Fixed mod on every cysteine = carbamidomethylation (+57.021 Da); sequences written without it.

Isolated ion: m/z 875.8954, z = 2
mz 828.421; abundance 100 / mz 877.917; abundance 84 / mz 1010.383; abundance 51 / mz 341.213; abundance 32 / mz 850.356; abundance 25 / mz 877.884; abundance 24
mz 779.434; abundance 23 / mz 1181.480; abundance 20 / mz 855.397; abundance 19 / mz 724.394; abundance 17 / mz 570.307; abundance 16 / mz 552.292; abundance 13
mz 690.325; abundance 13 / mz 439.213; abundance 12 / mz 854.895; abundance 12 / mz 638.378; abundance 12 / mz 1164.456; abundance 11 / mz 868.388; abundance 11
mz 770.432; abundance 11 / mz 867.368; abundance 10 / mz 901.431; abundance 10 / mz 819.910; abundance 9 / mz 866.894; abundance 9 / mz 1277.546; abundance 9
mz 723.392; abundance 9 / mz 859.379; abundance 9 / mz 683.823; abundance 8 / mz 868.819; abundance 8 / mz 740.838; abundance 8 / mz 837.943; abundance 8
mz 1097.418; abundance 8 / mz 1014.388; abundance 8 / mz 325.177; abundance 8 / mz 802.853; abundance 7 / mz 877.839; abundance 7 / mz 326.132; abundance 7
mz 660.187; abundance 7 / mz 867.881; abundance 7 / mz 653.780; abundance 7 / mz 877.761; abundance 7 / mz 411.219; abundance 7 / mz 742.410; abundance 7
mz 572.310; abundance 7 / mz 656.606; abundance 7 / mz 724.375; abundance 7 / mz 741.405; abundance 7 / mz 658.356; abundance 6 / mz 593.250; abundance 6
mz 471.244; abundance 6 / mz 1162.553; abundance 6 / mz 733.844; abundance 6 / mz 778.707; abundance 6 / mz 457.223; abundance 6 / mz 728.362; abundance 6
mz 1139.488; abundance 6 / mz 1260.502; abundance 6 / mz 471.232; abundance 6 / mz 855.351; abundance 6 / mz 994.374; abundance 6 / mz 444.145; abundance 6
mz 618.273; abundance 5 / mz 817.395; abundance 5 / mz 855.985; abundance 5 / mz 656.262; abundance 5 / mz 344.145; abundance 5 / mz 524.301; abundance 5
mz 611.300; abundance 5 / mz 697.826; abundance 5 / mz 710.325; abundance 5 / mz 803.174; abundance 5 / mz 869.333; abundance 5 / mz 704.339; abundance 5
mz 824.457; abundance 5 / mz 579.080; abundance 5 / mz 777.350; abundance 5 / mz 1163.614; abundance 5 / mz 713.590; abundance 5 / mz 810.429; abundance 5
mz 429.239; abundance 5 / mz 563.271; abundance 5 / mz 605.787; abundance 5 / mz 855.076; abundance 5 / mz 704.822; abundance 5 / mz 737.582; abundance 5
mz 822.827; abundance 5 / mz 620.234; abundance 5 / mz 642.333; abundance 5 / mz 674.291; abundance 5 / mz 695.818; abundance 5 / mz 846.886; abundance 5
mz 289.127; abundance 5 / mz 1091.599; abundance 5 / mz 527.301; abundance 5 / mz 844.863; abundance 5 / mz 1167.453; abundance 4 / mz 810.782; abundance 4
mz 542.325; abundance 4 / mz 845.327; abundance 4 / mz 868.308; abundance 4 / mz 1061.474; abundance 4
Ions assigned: y5 690.325, y6 850.356, y7 1010.383, y8 1181.480, y10++ 704.339, b3 344.145, b4 457.223, b5 570.307, b6 741.405, b7 901.431, b8 1061.474, y2-NH3 289.127, y8-NH3 1164.456, y9-NH3 1277.546, y10-NH3++ 695.818, y12-NH3++ 802.853, b3-H2O 326.132, b4-H2O 439.213, b5-H2O 552.292, b6-H2O 723.392, b6-NH3 724.375, precursor-H2O++ 866.894, precursor-NH3++ 867.368
Sequence: EVDLLK[Carbamyl]CCQQQMR [90%]
Modifications: carbamylation on K6
Cleavages seen: 6 of 12
Observed mass: 1749.776 Da

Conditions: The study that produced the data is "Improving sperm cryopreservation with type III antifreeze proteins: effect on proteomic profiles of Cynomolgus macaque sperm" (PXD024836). Sample details: organism: Macaca fascicularis; material: sperm. The digesting enzyme was trypsin. Mass spectrometer: timsTOF Pro.